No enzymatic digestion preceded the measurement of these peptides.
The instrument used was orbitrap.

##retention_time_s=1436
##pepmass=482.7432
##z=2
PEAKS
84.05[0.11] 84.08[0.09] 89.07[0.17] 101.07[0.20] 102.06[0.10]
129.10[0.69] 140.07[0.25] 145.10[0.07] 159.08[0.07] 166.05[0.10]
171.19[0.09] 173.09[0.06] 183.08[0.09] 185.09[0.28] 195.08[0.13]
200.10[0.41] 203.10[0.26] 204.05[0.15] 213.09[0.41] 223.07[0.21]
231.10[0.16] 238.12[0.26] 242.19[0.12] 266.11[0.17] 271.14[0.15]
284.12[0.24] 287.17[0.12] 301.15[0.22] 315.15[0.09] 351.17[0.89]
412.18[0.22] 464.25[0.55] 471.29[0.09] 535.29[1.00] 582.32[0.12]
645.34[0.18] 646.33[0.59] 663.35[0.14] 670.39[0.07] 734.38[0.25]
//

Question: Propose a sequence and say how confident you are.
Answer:
- ETAQAIKGM[+15.9949] [confident, 99%]

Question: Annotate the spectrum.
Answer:
535.29 y5
351.17 y3
646.33 y6-NH3
464.25 y4
200.10 int. AQ
213.09 b2-H2O
203.10 a2
734.38 y7
284.12 b3-H2O
301.15 int. TAQ
412.18 b4-H2O
223.07 y2
101.07 Q immonium
231.10 b2
271.14 int. AQA
663.35 y6
242.19 int. IK
287.17 y3-CH4SO
84.05 E-H2O immonium
166.05 y1
102.06 a1
84.08 K-NH3 immonium
471.29 y5-CH4SO
159.08 y2-CH4SO
670.39 y7-CH4SO
145.10 int. TA-CO
173.09 int. TA

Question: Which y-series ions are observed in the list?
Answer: y1, y2, y3, y4, y5, y6 and y7.

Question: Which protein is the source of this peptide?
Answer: Large ribosomal subunit protein uL22 (RPL17, P18621), residues 31 to 39.